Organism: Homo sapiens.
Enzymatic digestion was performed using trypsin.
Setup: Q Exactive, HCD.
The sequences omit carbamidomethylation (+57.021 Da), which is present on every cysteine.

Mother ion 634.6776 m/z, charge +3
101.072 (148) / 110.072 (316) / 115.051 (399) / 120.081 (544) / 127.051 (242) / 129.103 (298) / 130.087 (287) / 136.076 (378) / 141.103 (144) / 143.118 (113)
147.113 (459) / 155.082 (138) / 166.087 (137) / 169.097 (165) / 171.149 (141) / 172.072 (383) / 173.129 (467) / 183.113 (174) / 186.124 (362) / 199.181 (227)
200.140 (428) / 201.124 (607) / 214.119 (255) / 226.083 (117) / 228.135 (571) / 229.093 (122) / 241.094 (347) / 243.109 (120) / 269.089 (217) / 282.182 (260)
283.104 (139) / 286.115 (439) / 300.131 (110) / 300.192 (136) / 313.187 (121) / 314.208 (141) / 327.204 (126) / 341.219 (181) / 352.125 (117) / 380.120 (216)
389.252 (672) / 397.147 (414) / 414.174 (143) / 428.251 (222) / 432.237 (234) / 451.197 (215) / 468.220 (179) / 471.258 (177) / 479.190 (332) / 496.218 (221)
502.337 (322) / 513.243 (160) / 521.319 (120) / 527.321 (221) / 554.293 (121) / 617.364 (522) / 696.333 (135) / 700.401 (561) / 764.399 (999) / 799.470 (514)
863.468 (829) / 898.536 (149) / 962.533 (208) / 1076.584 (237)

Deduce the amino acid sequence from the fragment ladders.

Neutral precursor mass: 1901.011 Da, from m/z 634.6776 at charge 3+.

y ladder from the C-terminus, baseline water + proton = 19.018:
y1 147.113: +128.095 = K
y ion 389.252: +242.139 = tentatively E + L/I, or K + N, order unknown
y ion 502.337: +113.085 = L/I
y ion 617.364: +115.027 = D
y ion 764.399: +147.035 = M(+15.99)
y ion 863.468: +99.069 = V
y ion 962.533: +99.065 = V
y ion 1076.584: +114.051 = N
The last y ion falls 825.43 short of MH+, which corresponds to an unread stretch

b series read N-terminus first; origin at a proton (1.007):
b ion 115.051: +114.044 = possibly N, or G + G
b ion 172.072: +57.021 = G
b ion 286.115: +114.043 = N
b ion 414.174: +128.059 = Q
b ion 513.243: +99.069 = V

From b 513.243, y 1076.584 and the neutral mass: 313.20 = an unread stretch

Together the steps give [114.044]GNQV[313.20]NVVM[Oxidation]DL[242.139]K, with each open stretch written as its mass. L = Leu or Ile.

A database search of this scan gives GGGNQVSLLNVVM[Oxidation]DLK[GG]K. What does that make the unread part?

114.044 Da is GG, whose residues add up to 114.043.
313.20 Da is SLL, whose residues add up to 313.200.
242.139 Da is K[GG], whose residues add up to 242.138.
Whole peptide: calculated 1901.004 Da, measured 1901.011.

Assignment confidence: confident
Peak identities: {"101.072": "imm Q", "115.051": "b2", "129.103": "y1-H2O", "130.087": "y1-NH3", "147.113": "y1", "172.072": "b3", "173.129": "internal SL-CO", "183.113": "internal SL-H2O", "186.124": "internal NV-CO", "200.140": "internal QV-CO", "201.124": "internal SL", "214.119": "internal NV", "228.135": "internal QV", "229.093": "internal GGN", "243.109": "internal NQ", "269.089": "b4-NH3", "282.182": "internal VSL-H2O", "286.115": "b4", "300.131": "internal GNQ", "300.192": "internal VSL", "313.187": "internal NVV", "314.208": "internal SLL", "327.204": "internal LNV", "341.219": "internal LLN", "389.252": "y2", "397.147": "b5-NH3", "414.174": "b5", "428.251": "internal QVSL", "432.237": "y6++", "471.258": "internal DLK[GG]", "496.218": "b6-NH3", "502.337": "y3", "513.243": "b6", "617.364": "y4", "696.333": "b8-NH3", "700.401": "y5-CH4SO", "764.399": "y5", "799.470": "y6-CH4SO", "863.468": "y6", "898.536": "y7-CH4SO", "962.533": "y7", "1076.584": "y8"}